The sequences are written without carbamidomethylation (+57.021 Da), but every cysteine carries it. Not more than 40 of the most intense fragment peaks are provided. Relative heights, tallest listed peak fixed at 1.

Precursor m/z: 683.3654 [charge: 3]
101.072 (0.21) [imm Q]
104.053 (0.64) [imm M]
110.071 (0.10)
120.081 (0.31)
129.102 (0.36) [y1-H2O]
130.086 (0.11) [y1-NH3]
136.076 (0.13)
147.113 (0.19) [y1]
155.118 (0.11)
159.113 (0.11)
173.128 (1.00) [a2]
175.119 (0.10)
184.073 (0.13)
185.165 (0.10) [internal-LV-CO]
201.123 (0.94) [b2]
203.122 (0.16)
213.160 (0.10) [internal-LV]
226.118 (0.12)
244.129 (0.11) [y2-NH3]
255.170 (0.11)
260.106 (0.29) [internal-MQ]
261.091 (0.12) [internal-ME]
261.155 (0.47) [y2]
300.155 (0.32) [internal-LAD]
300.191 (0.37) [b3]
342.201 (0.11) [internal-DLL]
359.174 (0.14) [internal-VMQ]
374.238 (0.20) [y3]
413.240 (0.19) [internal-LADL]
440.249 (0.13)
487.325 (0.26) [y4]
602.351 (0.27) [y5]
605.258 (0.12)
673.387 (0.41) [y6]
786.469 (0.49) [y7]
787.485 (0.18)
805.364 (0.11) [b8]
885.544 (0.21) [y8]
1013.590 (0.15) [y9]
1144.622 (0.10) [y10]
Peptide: SLVMESSAVMQVLADLLNK
Confidence: high
Modified residues: none
Formula: C88H154N22O29S2
Calculated monoisotopic mass: 2047.0693 Da
Bond coverage: 13 of 18
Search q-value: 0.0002
Taxon: Neurospora crassa
Residues whose order the peaks leave open: S1-L2, M4-A8

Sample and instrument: organism=Neurospora crassa. Conditions of this sample: strain: FGSC 2489; genotype: wild type; medium: Vogel's salts, pre-grown on 2% sucrose; treatment: glucomannodextrins; dose: 2 mM; time: 2 minute. The protease used was trypsin. Data were collected on Q Exactive.